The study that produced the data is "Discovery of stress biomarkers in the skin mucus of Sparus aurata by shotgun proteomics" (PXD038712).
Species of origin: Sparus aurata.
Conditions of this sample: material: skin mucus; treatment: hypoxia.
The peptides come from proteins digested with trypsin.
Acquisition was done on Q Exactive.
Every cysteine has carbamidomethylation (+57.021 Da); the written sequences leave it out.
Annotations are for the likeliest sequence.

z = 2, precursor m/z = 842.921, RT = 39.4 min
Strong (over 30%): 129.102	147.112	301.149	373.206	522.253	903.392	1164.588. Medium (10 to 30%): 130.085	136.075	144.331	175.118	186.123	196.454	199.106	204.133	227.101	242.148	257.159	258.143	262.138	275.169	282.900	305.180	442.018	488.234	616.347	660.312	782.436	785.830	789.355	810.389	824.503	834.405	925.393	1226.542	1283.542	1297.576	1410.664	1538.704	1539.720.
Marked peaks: 129.10 y1-H2O, 130.09 y1-NH3, 147.11 y1, 257.16 y2-H2O, 258.14 y2-NH3, 275.17 y2, 660.31 b6, 782.44 y7, 789.36 b7, 834.41 prec-NH3^2, 903.39 b8, 1226.54 b11, 1297.58 b12, 1410.66 b13, 1538.70 b14, 1539.72 b14 isotope
Best hit: RGSVMEENPPEALQK, 99%
Chemical formula: C70H117N21O25S
Calculated monoisotopic mass: 1683.8250 Da
Backbone bonds with an ion: 7 of 14
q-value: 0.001
Source protein: Glycogen debranching enzyme (AGL, A0A671UFB2)
Protein positions: 886-900
Species: Sparus aurata